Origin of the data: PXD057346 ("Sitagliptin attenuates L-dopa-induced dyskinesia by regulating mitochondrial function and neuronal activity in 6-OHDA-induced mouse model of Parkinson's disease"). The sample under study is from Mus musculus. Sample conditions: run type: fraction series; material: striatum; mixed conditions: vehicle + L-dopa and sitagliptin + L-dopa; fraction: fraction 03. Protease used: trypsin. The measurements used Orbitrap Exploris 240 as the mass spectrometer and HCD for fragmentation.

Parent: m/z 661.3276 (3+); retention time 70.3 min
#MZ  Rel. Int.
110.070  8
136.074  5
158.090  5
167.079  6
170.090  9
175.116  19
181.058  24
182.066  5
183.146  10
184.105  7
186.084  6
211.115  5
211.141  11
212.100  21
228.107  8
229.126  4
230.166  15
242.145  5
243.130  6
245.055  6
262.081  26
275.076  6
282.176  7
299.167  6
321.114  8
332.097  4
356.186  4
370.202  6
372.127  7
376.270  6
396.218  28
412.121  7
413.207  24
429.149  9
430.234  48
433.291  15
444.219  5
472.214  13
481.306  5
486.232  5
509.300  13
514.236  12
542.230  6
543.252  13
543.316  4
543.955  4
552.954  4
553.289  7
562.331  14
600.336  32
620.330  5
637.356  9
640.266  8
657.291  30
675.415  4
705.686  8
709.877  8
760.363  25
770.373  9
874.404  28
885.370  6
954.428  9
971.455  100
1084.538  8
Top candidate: NM[+15.9949]PLANLQIPNC[+57.0215]GLPSAR
Probability correct: 99%
Runners-up: none
Modified residues: oxidation on M2 and carbamidomethylation on C12; Monoisotopic mass: 1980.9874 Da; Precursor error: -13.3 ppm; Intensity explained: 73%; Bonds covered: 13 of 17; Species: Mus musculus; Precursor neutral mass: 1980.961 Da; Stretches of unproven order: N1-M2, P3-L4, P15-A17
Annotated peaks: 175.116 y1, 430.234 y4, 543.316 y5, 600.336 y6, 760.363 y7, 874.404 y8, 971.455 y9, 486.232 y9++, 1084.538 y10, 262.081 b2, 472.214 b4, 543.252 b5, 657.291 b6, 770.373 b7, 158.090 y1-NH3, 229.126 y2-NH3, 413.207 y4-NH3, 954.428 y9-NH3, 245.055 b2-NH3, 640.266 b6-NH3, 444.219 a4, 183.146 int(PL-CO), 184.105 int(PN-CO), 186.084 int(AN), 211.141 int(PL), 212.100 int(PN), 242.145 int(LQ), 275.076 int(NC[+57.0215]), 282.176 int(PLA), 299.167 int(LAN), 332.097 int(NC[+57.0215]G), 356.186 int(NLQ), 372.127 int(PNC[+57.0215]), 396.218 int(PLAN), 429.149 int(PNC[+57.0215]G), 509.300 int(PLANL), 542.230 int(PNC[+57.0215]GL), 637.356 int(PLANLQ)